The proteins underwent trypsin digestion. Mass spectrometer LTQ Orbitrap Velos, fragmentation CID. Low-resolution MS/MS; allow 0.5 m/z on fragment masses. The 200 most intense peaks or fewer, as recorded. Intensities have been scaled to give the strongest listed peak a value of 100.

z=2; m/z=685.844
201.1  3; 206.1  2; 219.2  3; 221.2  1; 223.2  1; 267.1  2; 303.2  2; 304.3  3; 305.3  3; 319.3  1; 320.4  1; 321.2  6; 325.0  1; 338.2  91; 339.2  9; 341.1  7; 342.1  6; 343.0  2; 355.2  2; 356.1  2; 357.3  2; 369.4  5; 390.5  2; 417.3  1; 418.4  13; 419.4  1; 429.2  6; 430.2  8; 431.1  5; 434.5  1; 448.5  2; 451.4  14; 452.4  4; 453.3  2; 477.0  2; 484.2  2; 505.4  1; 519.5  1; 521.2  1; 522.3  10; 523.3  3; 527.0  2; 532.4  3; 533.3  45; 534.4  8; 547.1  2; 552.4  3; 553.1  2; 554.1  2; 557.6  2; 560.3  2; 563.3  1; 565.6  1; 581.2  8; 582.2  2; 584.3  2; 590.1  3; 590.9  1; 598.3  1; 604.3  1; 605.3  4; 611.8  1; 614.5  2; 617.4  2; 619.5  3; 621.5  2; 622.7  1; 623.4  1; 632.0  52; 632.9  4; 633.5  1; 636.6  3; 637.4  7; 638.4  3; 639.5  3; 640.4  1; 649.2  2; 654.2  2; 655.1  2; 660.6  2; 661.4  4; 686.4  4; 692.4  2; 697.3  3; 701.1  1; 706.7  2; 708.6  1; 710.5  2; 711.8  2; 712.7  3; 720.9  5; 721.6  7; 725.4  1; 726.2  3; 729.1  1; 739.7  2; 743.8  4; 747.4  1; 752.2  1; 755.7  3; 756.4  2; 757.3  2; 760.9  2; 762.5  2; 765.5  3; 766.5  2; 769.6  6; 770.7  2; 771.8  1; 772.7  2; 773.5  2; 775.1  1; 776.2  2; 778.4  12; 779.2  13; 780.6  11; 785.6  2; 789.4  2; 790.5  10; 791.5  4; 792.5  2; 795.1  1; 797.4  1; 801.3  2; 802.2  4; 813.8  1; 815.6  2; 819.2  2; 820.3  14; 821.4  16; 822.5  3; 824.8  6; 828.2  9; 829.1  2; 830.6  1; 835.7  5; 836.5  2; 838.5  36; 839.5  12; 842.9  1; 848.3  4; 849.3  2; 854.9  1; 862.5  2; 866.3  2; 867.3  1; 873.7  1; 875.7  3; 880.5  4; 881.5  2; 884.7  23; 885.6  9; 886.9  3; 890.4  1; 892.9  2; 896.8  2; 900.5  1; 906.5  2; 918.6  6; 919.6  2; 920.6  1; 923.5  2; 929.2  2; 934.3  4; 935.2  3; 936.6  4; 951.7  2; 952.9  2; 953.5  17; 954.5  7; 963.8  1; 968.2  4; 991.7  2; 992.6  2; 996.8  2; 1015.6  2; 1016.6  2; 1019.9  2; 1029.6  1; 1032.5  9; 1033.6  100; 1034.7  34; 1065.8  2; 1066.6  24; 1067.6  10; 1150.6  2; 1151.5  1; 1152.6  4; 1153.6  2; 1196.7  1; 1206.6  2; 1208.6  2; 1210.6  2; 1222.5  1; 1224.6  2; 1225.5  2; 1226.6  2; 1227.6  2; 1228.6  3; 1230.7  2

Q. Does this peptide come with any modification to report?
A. Yes. On the peptide: an iTRAQ 8-plex tag on the N-terminus.

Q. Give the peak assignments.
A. y2 at 338.2, y6 at 838.5, y7 at 953.5, b1 at 418.4, b2 at 533.3, b3 at 661.4, b4 at 790.5, b5 at 918.6, b6 at 1033.6, y2-NH3 at 321.2, y6-NH3 at 821.4, b1 isotope at 419.4, b2 isotope at 534.4, b4 isotope at 791.5, y6-NH3 isotope at 822.5, y6 isotope at 839.5, b5 isotope at 919.6, y7 isotope at 954.5, b6 isotope at 1034.7

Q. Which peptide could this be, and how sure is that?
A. [iTRAQ8plex]-LDQEQDYR [98%]

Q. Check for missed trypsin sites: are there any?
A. No missed cleavages.

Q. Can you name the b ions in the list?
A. b1, b2, b3, b4, b5 and b6.

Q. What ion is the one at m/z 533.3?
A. For m/z 533.3, the assignment is b2: the first 2 residues (LD), charge 1+.